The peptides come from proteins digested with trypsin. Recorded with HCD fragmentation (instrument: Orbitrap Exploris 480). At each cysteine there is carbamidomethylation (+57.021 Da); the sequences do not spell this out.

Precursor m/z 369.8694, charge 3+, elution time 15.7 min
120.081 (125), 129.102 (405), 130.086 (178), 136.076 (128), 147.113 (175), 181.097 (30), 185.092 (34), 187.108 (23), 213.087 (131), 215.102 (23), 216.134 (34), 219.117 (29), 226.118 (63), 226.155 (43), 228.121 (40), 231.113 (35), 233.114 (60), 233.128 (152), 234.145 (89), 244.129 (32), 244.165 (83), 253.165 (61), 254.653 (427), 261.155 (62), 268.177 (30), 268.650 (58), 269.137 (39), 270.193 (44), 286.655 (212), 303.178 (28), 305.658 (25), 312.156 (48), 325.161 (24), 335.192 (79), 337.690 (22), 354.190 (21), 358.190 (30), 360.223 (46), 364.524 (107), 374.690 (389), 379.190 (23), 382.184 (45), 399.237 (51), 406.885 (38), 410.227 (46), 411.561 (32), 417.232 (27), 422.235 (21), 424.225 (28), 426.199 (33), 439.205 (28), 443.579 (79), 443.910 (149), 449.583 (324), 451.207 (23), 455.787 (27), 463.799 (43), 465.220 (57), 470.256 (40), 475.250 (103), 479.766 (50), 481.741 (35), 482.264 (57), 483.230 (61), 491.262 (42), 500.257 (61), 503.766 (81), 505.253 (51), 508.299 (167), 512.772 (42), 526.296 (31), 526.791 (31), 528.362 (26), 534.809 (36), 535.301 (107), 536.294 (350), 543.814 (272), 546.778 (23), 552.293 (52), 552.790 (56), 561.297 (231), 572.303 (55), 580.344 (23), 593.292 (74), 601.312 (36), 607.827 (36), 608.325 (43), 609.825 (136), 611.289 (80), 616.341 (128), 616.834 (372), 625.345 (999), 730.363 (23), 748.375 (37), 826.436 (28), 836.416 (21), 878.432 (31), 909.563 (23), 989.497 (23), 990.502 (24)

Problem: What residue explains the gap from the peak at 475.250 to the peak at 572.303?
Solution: Gap 97.053: proline (P), residue mass 97.053.

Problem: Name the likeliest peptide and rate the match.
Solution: LREHPDVNK [high]

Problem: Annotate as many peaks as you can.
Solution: 129.102: y1-H2O, 130.086: y1-NH3, 147.113: y1, 244.129: y2-NH3, 253.165: b2-NH3, 261.155: y2, 268.650: b4^2, 270.193: b2, 286.655: y5^2, 312.156: PDV internal, 360.223: y3, 374.690: b6^2, 399.237: b3, 424.225: b7^2, 426.199: PDVN internal, 475.250: y4, 508.299: a4, 536.294: b4, 572.303: y5, 730.363: b6-H2O, 748.375: b6